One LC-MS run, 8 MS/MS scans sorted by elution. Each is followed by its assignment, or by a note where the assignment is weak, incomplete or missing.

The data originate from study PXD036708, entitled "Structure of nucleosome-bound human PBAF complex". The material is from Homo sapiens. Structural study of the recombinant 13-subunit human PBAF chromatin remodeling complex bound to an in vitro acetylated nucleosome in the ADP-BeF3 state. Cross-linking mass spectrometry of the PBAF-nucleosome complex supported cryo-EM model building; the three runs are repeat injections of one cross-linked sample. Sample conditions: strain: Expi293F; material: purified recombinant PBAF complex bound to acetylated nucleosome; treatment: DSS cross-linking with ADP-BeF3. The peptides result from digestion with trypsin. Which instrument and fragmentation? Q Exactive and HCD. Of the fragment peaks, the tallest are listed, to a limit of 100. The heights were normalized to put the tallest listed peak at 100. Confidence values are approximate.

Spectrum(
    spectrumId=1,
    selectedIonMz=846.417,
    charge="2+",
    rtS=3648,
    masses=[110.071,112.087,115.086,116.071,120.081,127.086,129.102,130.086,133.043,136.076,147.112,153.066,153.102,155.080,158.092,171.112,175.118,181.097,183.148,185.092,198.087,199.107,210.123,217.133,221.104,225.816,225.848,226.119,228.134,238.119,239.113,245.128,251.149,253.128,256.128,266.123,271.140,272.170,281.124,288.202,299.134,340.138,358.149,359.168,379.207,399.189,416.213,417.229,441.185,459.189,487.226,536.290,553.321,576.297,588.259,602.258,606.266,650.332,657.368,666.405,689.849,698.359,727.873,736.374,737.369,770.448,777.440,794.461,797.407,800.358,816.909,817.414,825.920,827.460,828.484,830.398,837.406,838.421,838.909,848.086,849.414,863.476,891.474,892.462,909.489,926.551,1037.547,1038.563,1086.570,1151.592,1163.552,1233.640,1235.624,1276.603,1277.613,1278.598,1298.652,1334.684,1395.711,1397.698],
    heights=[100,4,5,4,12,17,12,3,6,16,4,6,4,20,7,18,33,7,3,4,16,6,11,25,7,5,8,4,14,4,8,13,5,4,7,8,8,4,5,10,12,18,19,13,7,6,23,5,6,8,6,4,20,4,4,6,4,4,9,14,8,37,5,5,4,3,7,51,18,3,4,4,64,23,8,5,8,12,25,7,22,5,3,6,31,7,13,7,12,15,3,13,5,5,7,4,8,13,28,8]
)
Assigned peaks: 175.118 = y1 +R, 657.368 = y7, 770.448 = y8 +L, 827.460 = y9 +G, 926.551 = y10 +V, 1086.570 = y11 +C[+57.0215], 1233.640 = y12 +F, 1334.684 = y13 +T, 736.374 = y14^2+ +H, 358.149 = b3 +GYH, 606.266 = b5 +TF, 1276.603 = b12, 158.092 = y1-NH3, 340.138 = b3-H2O, 441.185 = b4-H2O, 588.259 = b5-H2O, 837.406 = precursor-H2O^2+, 228.134 = int GLG, 110.071 = immonium H, 112.087 = immonium R-NH3, 120.081 = immonium F, 133.043 = immonium C(cam), 136.076 = immonium Y, 1277.613 = b12 iso1
Interpretation: GYHTFC[+57.0215]VGLGAIPSGR
Est. probability: 99%
Next best: none

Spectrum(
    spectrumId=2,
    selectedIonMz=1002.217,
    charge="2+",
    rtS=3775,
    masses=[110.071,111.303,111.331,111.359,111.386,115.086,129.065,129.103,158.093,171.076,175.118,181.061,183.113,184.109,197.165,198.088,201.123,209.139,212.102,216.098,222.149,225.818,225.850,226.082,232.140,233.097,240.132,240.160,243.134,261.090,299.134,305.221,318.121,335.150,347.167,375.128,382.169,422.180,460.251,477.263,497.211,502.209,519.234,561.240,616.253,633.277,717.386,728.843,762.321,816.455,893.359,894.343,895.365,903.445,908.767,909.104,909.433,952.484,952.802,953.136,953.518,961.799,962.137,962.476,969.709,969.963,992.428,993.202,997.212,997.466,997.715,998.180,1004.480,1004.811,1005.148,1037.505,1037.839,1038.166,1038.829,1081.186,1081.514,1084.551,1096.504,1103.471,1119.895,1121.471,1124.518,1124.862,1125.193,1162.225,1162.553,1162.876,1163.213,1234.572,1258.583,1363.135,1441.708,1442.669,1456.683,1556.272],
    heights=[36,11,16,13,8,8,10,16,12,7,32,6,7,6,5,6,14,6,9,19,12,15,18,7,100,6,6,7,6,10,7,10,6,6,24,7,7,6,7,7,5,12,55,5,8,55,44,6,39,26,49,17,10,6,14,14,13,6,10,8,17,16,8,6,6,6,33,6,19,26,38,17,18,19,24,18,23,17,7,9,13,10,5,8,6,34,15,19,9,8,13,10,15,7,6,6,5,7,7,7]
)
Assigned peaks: no assignments
Interpretation: unidentified

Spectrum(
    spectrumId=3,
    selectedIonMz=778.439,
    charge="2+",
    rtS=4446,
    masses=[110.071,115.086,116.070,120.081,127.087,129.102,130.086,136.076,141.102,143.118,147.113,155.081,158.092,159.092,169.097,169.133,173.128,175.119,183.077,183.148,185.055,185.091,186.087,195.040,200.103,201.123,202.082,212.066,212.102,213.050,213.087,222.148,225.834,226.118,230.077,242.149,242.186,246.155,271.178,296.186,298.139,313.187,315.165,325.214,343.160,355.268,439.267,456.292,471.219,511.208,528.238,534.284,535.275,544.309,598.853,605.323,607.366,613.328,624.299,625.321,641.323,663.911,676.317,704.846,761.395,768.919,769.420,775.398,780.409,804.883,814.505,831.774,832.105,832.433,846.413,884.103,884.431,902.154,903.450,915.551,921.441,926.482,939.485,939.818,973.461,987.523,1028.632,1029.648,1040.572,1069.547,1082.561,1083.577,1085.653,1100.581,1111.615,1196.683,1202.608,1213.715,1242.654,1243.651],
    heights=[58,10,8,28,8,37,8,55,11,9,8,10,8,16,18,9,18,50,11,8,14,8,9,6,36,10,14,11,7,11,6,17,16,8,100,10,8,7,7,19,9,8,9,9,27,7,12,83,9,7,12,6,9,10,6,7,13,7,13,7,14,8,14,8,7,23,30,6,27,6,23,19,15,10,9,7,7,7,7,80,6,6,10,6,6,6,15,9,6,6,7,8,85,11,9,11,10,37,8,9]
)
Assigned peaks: no assignments
Interpretation: unknown

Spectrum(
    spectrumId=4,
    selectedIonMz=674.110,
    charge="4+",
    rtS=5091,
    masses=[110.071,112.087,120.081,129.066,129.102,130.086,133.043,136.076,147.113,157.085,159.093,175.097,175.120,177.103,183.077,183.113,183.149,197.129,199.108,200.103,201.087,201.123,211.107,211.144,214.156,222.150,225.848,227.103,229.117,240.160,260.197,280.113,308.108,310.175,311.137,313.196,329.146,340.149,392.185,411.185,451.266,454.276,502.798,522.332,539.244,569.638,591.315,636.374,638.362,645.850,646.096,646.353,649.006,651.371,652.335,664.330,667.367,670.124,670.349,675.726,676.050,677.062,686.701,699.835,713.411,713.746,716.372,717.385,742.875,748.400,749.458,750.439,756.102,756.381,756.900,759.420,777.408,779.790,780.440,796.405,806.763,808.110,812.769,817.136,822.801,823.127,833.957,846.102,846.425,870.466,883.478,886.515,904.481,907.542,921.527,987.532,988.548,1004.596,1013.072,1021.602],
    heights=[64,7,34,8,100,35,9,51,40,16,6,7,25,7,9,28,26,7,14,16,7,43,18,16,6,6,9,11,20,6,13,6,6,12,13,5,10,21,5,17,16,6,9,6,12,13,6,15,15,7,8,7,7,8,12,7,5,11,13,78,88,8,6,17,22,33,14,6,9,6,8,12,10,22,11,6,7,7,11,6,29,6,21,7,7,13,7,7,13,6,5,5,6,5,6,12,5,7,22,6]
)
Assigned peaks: 147.113 = y1 +K, 310.175 = y2 +Y, 636.374 = y6, 749.458 = y7 +I, 886.515 = y8 +H, 652.335 = y12^2+, 716.372 = y14^2+ +AG, 569.638 = y16^3+ +FK, 211.144 = b2 +LP, 759.420 = b6, 987.532 = b8 +LD, 667.367 = b11^2+ +FKA, 904.481 = b16^2+, 649.006 = b17^3+ +H, 686.701 = b18^3+ +I, 129.102 = y1-H2O, 130.086 = y1-NH3, 183.149 = a2, 110.071 = immonium H, 120.081 = immonium F, 133.043 = immonium C(cam), 136.076 = immonium Y
Interpretation: LPIKC[+57.0215]FLDFKAGGSLC[+57.0215]HILAAAYK
Est. probability: 90%
Next best: none

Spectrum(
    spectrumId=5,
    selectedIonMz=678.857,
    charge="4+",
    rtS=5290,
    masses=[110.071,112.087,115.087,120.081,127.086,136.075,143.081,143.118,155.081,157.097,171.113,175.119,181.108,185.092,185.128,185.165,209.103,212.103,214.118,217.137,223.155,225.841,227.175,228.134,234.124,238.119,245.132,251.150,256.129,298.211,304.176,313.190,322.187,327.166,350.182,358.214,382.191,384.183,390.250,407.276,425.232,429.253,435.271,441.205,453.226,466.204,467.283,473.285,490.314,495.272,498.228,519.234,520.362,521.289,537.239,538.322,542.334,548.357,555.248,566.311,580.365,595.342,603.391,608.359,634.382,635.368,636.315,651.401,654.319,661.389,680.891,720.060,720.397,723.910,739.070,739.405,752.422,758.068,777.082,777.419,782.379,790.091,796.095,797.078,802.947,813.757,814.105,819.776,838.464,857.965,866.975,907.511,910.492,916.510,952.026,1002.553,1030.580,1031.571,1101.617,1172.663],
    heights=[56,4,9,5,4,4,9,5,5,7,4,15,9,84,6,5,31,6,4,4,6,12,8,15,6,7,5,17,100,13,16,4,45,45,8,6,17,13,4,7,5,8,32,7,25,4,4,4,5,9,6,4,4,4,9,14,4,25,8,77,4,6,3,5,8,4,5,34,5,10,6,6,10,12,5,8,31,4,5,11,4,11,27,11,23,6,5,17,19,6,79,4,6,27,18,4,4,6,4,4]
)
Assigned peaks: 175.119 = y1 +R, 595.342 = y12^2+, 723.910 = y15^2+ +SGI, 752.422 = y16^2+ +G, 802.947 = y17^2+ +T, 838.464 = y18^2+ +A, 866.975 = y19^2+ +G, 916.510 = y20^2+ +V, 952.026 = y21^2+ +A, 1002.553 = y22^2+ +T, 720.060 = y24^3+ +PG, 739.070 = y25^3+ +G, 758.068 = y26^3+ +G, 777.082 = y27^3+ +G, 796.095 = y28^3+ +G, 819.776 = y29^3+ +A, 185.092 = b2 +[+42.0106]-AA, 256.129 = b3 +A, 327.166 = b4 +A, 384.183 = b5 +G, 441.205 = b6 +G, 498.228 = b7 +G, 555.248 = b8 +G, 1030.580 = y10-NH3, 1101.617 = y11-NH3, 857.965 = y19-H2O^2+, 907.511 = y20-H2O^2+, 238.119 = b3-H2O, 537.239 = b8-H2O, 157.097 = a2, 228.134 = a3, 115.087 = int AA-CO, 127.086 = int GP-CO, 143.081 = int AA, 143.118 = int AV-CO, 155.081 = int GP, 171.113 = int AV, 185.128 = int IA, 212.103 = int GGP, 214.118 = int AAA, 112.087 = immonium R-NH3, 136.075 = immonium Y, 720.397 = y24^3+ iso1, 739.405 = y25^3+ iso1, 777.419 = y27^3+ iso1
Interpretation: [+42.0106]-AAAAGGGGPGTAVGATGSGIAAAAAGLAVYRR
Est. probability: 99%
Next best: none

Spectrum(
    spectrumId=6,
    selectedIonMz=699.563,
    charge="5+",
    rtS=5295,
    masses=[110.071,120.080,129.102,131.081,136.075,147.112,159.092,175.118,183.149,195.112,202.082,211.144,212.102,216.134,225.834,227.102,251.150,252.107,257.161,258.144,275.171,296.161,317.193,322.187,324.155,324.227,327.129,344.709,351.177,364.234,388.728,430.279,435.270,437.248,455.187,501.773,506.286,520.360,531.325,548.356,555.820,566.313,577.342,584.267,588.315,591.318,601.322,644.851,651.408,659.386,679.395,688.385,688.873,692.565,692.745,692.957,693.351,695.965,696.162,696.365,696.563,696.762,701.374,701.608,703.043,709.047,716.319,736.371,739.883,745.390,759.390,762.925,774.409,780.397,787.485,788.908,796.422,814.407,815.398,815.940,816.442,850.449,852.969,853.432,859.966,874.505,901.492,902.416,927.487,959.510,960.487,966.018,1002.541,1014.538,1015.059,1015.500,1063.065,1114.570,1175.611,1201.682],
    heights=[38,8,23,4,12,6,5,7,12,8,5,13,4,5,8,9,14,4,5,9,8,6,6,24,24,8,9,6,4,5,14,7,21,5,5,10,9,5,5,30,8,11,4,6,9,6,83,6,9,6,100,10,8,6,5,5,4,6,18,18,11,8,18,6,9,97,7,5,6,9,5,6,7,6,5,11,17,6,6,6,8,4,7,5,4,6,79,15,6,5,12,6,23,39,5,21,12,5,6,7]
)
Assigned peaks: 175.118 = y1 +R, 317.193 = y3 +AA, 430.279 = y4 +L, 531.325 = y5 +T, 659.386 = y6 +Q, 774.409 = y7 +D, 960.487 = y8 +W, 1175.611 = y10 +SK, 588.315 = y10^2+, 644.851 = y11^2+ +I, 745.390 = y13^2+ +NS, 788.908 = y14^2+ +S, 853.432 = y15^2+ +E, 364.234 = b3 +LLH, 814.407 = b7, 927.487 = b8 +L, 759.390 = b13^2+, 815.940 = b14^2+ +L, 959.510 = b17^2+ +SAE, 257.161 = y5-H2O^2+, 780.397 = y14-NH3^2+, 601.322 = b10-NH3^2+, 850.449 = b15-H2O^2+, 695.965 = precursor-H2O^5+, 696.162 = precursor-NH3^5+, 258.144 = int GLS, 110.071 = immonium H, 136.075 = immonium Y, 159.092 = immonium W, 696.365 = precursor-NH3^5+ iso1, 696.563 = precursor-NH3^5+ iso2, 696.762 = precursor-NH3^5+ iso3, 816.442 = b14^2+ iso1
Interpretation: LLHSEAYLKYIEGLSAESNSISKWDQTLAAR
Est. probability: 99%
Next best: none

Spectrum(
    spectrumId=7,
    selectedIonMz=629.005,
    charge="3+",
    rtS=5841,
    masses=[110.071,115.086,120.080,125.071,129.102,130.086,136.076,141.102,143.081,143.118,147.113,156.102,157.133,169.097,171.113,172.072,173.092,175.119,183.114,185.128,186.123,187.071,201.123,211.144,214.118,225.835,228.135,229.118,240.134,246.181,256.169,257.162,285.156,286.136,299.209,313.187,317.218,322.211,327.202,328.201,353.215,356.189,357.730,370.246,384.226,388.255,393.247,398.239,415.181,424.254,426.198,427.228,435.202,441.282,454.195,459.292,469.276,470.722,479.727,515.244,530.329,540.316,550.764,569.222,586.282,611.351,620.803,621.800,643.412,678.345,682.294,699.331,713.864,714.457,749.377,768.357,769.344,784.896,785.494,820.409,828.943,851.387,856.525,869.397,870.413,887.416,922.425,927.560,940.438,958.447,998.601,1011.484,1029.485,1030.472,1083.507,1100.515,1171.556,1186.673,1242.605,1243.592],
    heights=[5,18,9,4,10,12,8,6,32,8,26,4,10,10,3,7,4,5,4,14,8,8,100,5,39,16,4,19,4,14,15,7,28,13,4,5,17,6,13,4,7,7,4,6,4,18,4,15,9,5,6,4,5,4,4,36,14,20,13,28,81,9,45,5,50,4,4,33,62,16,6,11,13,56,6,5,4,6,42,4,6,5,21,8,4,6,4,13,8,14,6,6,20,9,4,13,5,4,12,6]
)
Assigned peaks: 147.113 = y1 +K, 246.181 = y2 +V, 317.218 = y3 +A, 388.255 = y4 +A, 459.292 = y5 +A, 530.329 = y6 +A, 643.412 = y7 +L, 322.211 = y7^2+, 714.457 = y8 +A, 357.730 = y8^2+, 785.494 = y9 +A, 393.247 = y9^2+, 856.525 = y10 +A, 927.560 = y11 +A, 998.601 = y12 +A, 1186.673 = y14 +ST, 828.943 = y19^2+, 229.118 = b2 +DI, 286.136 = b3 +G, 415.181 = b4 +E, 699.331 = b7 +GNL, 887.416 = b9 +ST, 958.447 = b10 +A, 1029.485 = b11 +A, 1100.515 = b12 +A, 1171.556 = b13 +A, 1242.605 = b14 +A, 129.102 = y1-H2O, 130.086 = y1-NH3, 299.209 = y3-H2O, 370.246 = y4-H2O, 454.195 = b5-H2O, 569.222 = b6-NH3, 768.357 = b8-H2O, 769.344 = b8-NH3, 869.397 = b9-H2O, 940.438 = b10-H2O, 1011.484 = b11-H2O, 1083.507 = b12-NH3, 201.123 = a2, 115.086 = int AA-CO, 143.081 = int AA, 143.118 = int IG-CO, 157.133 = int AL-CO, 171.113 = int IG, 172.072 = int GN, 173.092 = int TA, 185.128 = int AL, 187.071 = int GE, 214.118 = int AAA, 228.135 = int NL, 285.156 = int GNL, 313.187 = int AAAV, 327.202 = int AAAL
Interpretation: DIGEGNLSTAAAAALAAAAVK
Est. probability: 99%
Next best: none

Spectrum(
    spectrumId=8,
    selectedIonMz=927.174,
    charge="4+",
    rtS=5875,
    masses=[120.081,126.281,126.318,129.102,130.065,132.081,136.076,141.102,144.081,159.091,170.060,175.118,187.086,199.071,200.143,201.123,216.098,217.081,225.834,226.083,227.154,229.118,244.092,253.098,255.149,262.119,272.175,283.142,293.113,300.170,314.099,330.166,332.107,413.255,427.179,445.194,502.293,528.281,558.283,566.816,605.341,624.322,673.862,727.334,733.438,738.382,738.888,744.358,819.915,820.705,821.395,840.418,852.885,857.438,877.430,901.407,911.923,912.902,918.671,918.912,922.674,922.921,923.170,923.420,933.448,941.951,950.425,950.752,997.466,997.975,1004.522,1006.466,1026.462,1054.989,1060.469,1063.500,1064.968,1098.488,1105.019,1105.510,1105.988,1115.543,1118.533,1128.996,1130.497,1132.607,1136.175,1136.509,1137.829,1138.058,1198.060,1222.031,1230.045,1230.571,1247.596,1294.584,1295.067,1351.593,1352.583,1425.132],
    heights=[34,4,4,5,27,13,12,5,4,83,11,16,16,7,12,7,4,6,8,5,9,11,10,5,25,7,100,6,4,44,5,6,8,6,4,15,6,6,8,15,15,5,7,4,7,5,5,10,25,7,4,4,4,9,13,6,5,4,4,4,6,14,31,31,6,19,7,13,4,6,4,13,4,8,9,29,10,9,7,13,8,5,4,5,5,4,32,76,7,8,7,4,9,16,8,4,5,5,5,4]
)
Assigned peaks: 175.118 = y1 +R, 605.341 = y5, 733.438 = y6 +K, 502.293 = y8^2+ +NR, 1132.607 = y9 +E, 566.816 = y9^2+, 624.322 = y10^2+ +D, 673.862 = y11^2+ +V, 738.382 = y12^2+ +E, 819.915 = y13^2+ +Y, 877.430 = y14^2+ +D, 941.951 = y15^2+ +E, 1006.466 = y16^2+ +E, 1063.500 = y17^2+ +N, 1230.045 = y19^2+ +WM[+15.9949], 1294.584 = y20^2+ +E, 1351.593 = y21^2+ +N, 901.407 = y21^3+, 1425.132 = y22^2+ +F, 950.425 = y22^3+, 1026.462 = y24^3+ +DI, 1098.488 = y26^3+ +DT, 1136.175 = y27^3+ +L, 300.170 = b2 +WI, 413.255 = b3 +L, 528.281 = b4 +D, 744.358 = b6 +TD, 857.438 = b7 +I, 1004.522 = b8 +F, 1118.533 = b9 +N, 1247.596 = b10 +E, 933.448 = y15-NH3^2+, 997.466 = y16-H2O^2+, 997.975 = y16-NH3^2+, 1054.989 = y17-NH3^2+, 1198.060 = y19-CH4SO^2+, 1230.571 = b10-NH3, 272.175 = a2, 922.674 = precursor-H2O^4+, 922.921 = precursor-NH3^4+, 199.071 = int DT-H2O, 201.123 = int LD-CO, 216.098 = int NE-CO, 217.081 = int DT, 226.083 = int NE-H2O, 229.118 = int LD, 244.092 = int NE, 262.119 = int FN, 293.113 = int YE, 314.099 = int DTD-H2O, 330.166 = int LDT, 332.107 = int DTD, 445.194 = int LDTD, 120.081 = immonium F, 136.076 = immonium Y, 159.091 = immonium W, 738.888 = y12^2+ iso1, 923.170 = precursor-NH3^4+ iso1, 923.420 = precursor-NH3^4+ iso2, 950.752 = y22^3+ iso1, 1136.509 = y27^3+ iso1
Interpretation: WILDTDIFNEWM[+15.9949]NEEDYEVDENRKPVSFR
Est. probability: 98%
Next best: none